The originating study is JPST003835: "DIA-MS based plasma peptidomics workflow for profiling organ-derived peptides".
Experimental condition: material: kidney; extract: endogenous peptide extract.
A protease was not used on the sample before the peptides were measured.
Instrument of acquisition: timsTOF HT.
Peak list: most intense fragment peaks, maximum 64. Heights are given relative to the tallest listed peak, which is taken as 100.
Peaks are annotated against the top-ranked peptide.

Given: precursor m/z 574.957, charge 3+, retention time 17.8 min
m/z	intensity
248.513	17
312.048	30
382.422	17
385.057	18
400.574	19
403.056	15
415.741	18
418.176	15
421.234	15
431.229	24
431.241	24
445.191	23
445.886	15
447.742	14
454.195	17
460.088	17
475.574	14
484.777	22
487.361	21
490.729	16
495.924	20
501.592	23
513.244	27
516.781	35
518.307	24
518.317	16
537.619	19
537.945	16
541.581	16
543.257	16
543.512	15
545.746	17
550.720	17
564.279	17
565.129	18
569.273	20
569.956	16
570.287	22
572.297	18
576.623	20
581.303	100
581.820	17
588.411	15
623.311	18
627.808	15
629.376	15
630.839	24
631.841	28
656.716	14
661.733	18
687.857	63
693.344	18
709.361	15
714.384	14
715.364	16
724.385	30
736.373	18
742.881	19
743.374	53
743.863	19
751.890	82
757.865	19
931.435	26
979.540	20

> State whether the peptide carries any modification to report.
No reportable modification.

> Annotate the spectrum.
487.36 y4 | 588.41 y5 +T | 516.78 y9 2+ | 581.30 y10 2+ +E | 630.84 y11 2+ +V | 687.86 y12 2+ +N | 751.89 y13 2+ +Q | 501.59 y13 3+ | 572.30 y10-H2O 2+ | 742.88 y13-H2O 2+ | 743.37 y13-NH3 2+ | 445.19 b4-H2O | 569.27 precursor-NH3 3+

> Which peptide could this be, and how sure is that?
GYQNVEDEAETKKVL
Probability: 0.99